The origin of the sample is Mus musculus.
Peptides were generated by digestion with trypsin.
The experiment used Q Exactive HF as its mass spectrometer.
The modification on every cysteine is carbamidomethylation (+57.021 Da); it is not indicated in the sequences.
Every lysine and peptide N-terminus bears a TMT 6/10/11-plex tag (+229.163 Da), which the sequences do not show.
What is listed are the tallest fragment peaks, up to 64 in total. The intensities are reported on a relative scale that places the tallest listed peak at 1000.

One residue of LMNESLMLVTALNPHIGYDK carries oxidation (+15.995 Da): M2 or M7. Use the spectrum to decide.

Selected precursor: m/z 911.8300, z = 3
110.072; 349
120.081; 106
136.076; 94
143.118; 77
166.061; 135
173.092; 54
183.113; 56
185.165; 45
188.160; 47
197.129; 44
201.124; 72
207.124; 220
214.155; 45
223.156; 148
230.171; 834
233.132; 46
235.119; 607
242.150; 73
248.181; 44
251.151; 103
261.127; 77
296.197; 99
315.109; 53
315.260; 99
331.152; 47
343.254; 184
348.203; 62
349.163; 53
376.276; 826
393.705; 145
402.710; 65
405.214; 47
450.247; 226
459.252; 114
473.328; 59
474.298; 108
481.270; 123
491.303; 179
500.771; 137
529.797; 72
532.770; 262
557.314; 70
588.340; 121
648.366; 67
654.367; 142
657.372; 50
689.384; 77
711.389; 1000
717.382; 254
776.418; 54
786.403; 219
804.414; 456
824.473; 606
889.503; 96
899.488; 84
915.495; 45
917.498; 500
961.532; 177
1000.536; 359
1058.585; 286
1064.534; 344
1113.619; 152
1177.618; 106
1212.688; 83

With the modification on M7 there is a fit to b4 at 717.382, b5 at 804.414 and b6 at 917.498; with it on M2 there is not. The modification sits at M7, so the peptide is LMNESLM(+15.99)LVTALNPHIGYDK.

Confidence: near certain
Assigned peaks: Imm-H = 110.072, Imm-Y = 136.076, int(TA) = 173.092, int(SL-H2O) = 183.113, int(SL) = 201.124, int(PH-CO) = 207.124, int(HI-CO) = 223.156, cleaved tag = 230.171, int(LM(+15.99)-CO) = 233.132, int(PH) = 235.119, int(HI) = 251.151, int(LM(+15.99)) = 261.127, a1 = 315.260, b1 = 343.254, int(PHI) = 348.203, int(NPH) = 349.163, y1 = 376.276, b2 = 474.298, y6^2 = 481.270, y2 = 491.303, y7^2 = 529.797, b3 = 588.340, y3 = 654.367, a4 = 689.384, y4 = 711.389, b4 = 717.382, a5 = 776.418, b5-H2O = 786.403, b5 = 804.414, y5 = 824.473, a6 = 889.503, b6-H2O = 899.488, b6 = 917.498, y6 = 961.532, y16-NH3^2 = 1000.536, y7 = 1058.585, b7 = 1064.534, b8-CH4SO = 1113.619, b8 = 1177.618, b9-CH4SO = 1212.688